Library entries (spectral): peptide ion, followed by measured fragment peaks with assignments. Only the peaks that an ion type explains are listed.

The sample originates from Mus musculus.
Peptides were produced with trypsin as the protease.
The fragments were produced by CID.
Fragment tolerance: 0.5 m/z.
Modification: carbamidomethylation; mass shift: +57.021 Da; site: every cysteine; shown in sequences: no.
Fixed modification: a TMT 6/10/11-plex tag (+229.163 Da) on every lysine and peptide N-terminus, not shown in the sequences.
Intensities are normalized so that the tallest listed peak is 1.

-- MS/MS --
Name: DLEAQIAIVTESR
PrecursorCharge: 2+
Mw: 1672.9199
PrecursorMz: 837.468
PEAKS
• m/z = 828.6; height = 1.00; assignment = precursor-H2O 2+
• m/z = 1083.7; height = 0.64; assignment = b8
• m/z = 970.6; height = 0.58; assignment = b7
• m/z = 1087.6; height = 0.54; assignment = y10
• m/z = 587.3; height = 0.48; assignment = b3
• m/z = 1182.7; height = 0.43; assignment = b9
• m/z = 786.5; height = 0.39; assignment = b5
• m/z = 899.7; height = 0.34; assignment = b6
• m/z = 591.4; height = 0.33; assignment = y5
• m/z = 888.6; height = 0.33; assignment = y8
• m/z = 775.6; height = 0.27; assignment = y7
• m/z = 1216.7; height = 0.27; assignment = y11
• m/z = 1329.8; height = 0.27; assignment = y12
• m/z = 345.2; height = 0.25; assignment = b1
• m/z = 1084.7; height = 0.21; assignment = b8 13C
• m/z = 658.6; height = 0.20; assignment = b4
Chance of being right: 0.99